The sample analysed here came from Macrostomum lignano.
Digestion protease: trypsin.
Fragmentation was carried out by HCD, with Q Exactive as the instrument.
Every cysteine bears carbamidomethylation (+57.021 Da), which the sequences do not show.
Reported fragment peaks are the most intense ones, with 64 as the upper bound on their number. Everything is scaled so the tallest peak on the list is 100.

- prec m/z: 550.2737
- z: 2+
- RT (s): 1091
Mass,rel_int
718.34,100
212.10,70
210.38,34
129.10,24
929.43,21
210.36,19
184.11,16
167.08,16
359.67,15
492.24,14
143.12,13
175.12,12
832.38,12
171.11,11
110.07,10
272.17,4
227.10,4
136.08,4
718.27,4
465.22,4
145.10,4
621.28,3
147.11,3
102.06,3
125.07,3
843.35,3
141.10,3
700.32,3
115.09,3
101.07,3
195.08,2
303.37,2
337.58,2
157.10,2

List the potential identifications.
VAPNPETSER
Probability: 99%
Could also be: none close

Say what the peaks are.
175.12 is y1, 492.24 is y4, 621.28 is y5, 718.34 is y6, 359.67 is y6++, 832.38 is y7, 929.43 is y8, 465.22 is y8++, 171.11 is b2, 700.32 is y6-H2O, 143.12 is a2, 184.11 is internal PN-CO, 212.10 is internal PN, 227.10 is internal PE, 102.06 is immonium E

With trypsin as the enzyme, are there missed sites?
No missed sites.

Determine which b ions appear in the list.
b2.

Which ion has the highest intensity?
The ion observed at m/z 718.34 is y6. It represents the last 6 residues (PETSER), charge 1+.

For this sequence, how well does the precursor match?
Calc. m/z 550.2726, error +2.1 ppm.